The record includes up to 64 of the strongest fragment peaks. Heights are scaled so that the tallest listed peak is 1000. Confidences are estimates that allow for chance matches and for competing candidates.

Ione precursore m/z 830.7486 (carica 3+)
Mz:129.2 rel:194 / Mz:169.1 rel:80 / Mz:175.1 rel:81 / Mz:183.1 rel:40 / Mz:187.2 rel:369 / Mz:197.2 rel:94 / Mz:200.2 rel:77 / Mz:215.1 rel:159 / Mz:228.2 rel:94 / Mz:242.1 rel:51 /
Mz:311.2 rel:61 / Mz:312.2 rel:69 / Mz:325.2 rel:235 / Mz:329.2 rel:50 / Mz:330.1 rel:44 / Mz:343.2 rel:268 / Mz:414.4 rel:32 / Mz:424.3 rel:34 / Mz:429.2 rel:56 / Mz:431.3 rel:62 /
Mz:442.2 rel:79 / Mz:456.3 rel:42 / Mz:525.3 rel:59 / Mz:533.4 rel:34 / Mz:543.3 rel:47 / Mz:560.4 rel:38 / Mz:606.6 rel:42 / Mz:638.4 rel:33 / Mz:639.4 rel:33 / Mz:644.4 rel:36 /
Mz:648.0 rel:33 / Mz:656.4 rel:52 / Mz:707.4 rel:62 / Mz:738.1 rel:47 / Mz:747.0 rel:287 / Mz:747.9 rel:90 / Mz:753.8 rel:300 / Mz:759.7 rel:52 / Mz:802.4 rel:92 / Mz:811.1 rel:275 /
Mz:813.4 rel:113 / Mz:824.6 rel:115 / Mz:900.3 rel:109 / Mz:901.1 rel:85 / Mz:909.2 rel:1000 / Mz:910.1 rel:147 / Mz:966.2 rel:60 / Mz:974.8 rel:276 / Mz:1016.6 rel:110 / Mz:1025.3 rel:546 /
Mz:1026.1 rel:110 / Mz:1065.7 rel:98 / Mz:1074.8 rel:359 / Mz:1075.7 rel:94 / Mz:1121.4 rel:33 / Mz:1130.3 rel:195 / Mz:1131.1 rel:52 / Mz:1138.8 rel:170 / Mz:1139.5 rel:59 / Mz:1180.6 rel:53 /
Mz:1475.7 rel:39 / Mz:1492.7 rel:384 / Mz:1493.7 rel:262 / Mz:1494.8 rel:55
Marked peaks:
y1 175.1
a2 187.2
b2-H2O 197.2
b2 215.1
b3-H2O 325.2
b3 343.2
b4-H2O 424.3
y3 431.3
b4 442.2
b5-H2O 525.3
y8++ 533.4
y4 560.4
y15+++ 606.6
y10++ 648.0
y5 707.4
y12++ 747.0
y19+++ 759.7
y13-NH3++ or y13-H2O++ 802.4
y13++ 811.1
y15-H2O++ or y15-NH3++ 900.3
y15++ 909.2
y16++ 974.8
y17++ 1025.3
y8 or y18-H2O++ 1065.7
y18++ 1074.8
y19++ 1138.8
y9 1180.6
y12-NH3 1475.7
y12 1492.7
y12 isotope 1493.7
Top hit: TLQVTMPVKPTNDNDEFEKQR
Estimated confidence: 0.99
Mods: none
Calculated monoisotopic mass: 2489.2220 Da
Error: +0.8 ppm
From protein: Tudor domain-containing protein 3 (TDRD3, Q9H7E2)
Residues: 114-134
Precursor neutral mass: 2489.224 Da
Stretches of unproven order: T1-L2, P7-V8, P10-T11, N14-E16, K19-Q20

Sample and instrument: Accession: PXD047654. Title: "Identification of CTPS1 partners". Sample origin: Homo sapiens. The sample: strain: HEK293T; material: cells; extract: GFP-Trap immunoprecipitate, on-bead tryptic digest. Digestion: trypsin. Measured on Orbitrap Fusion (HCD). MS2 resolution: low (0.5 m/z tolerance).